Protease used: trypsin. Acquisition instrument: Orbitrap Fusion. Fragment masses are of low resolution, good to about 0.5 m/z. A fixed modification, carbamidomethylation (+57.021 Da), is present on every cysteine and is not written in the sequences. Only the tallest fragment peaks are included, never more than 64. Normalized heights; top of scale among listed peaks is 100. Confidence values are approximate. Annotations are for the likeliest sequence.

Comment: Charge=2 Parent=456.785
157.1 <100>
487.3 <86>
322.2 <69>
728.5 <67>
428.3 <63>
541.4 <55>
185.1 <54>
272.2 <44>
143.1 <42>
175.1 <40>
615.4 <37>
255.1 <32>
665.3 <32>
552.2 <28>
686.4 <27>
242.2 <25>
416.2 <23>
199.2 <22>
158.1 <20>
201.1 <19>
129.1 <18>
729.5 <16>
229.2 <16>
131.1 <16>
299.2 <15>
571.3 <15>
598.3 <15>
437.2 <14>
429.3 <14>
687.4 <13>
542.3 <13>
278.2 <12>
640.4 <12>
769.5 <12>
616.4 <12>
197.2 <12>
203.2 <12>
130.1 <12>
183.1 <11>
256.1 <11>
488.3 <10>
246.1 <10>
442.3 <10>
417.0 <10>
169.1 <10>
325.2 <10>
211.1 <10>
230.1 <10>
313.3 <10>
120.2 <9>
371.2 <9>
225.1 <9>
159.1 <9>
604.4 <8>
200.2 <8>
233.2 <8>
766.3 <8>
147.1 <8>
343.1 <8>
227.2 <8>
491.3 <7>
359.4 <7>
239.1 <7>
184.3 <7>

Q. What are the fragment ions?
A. 157.1 [a2], 487.3 [y5], 728.5 [y7], 185.1 [b2], 175.1 [y1], 615.4 [y6], 416.2 [y4], 729.5 [y7 13C], 229.2 [y2-NH3], 598.3 [y6-NH3], 616.4 [y6 13C], 488.3 [y5 13C], 246.1 [y2], 359.4 [y3]

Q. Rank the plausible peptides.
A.
1. AILQAGIAR | 0.99

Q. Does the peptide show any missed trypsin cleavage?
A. None.

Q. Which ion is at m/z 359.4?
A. That's y3 at m/z 359.4, in other words the last 3 residues (IAR), charge 1+.

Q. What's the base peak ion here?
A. At m/z 157.1 the ion is a2, which denotes the first 2 residues (AI), charge 1+, minus CO.

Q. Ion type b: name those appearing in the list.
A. b2.